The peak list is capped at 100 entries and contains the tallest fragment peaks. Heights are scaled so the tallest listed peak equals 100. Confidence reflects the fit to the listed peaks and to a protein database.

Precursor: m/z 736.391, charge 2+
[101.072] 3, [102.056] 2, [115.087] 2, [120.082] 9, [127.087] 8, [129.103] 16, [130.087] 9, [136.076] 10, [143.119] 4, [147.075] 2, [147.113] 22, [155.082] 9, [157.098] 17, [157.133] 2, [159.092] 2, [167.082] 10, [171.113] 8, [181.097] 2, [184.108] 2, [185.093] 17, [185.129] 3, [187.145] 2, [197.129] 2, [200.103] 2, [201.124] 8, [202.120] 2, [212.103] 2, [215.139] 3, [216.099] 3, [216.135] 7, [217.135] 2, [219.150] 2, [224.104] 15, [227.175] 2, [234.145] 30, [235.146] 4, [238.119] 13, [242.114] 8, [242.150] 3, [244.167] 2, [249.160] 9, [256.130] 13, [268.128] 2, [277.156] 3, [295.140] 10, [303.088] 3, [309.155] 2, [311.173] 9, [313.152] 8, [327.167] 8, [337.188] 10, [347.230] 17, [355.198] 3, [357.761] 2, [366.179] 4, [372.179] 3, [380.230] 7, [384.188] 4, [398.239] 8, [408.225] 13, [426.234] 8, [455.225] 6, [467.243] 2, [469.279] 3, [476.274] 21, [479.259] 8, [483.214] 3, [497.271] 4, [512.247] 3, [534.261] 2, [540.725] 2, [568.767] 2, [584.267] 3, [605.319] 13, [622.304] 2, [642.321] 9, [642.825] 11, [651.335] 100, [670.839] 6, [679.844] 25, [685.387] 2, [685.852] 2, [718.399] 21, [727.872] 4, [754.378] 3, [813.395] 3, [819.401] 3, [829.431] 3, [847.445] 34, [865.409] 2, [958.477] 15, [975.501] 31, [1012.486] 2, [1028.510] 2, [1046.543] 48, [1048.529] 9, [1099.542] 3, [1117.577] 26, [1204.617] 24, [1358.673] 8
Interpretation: LGPSAAQELEELSK [confident, 99%]
Mods: none
Calculated mass: 1470.7566 Da
Share of listed intensity explained: 82%
Cleavages seen: 13 of 13
Source protein: Calcium-activated chloride channel regulator 1 (CLCA1, A8K7I4)
Position in protein: 437-450
Measured neutral mass: 1470.767 Da
Order not shown by the fragments: none
Fragment matches:
ion	m/z
Q immonium	101.072
E immonium	102.056
int(GP-28)	127.087
y1-18	129.103
y1-17	130.087
a2	143.119
y1	147.113
int(GP)	155.082
int(PS-28)	157.098
int(PS-18)	167.082
b2	171.113
int(PS)	185.093
int(AQ)	200.103
int(LS)	201.124
y2-18	216.135
int(GPS-18)	224.104
y2	234.145
int(PSA-18)	238.119
int(GPS)	242.114
int(PSA)	256.130
int(GPSA)	313.152
int(PSAA)	327.167
b4-18	337.188
y3	347.230
b4	355.198
int(ELE)	372.179
a5	398.239
b5-18	408.225
b5	426.234
int(PSAAQ)	455.225
a6	469.279
y4	476.274
b6-18	479.259
b6	497.271
int(PSAAQE)	584.267
y5	605.319
y12-18^2+	642.321
y12-17^2+	642.825
y12^2+	651.335
y13-18^2+	670.839
y13^2+	679.844
y6	718.399
parent-17^2+	727.872
b8	754.378
y7-18	829.431
y7	847.445
y8-17	958.477
y8	975.501
y9-18	1028.510
y9	1046.543
y10	1117.577
y11	1204.617
y13	1358.673

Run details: The sample was prepared from Homo sapiens. The technique used to fragment the peptides was HCD.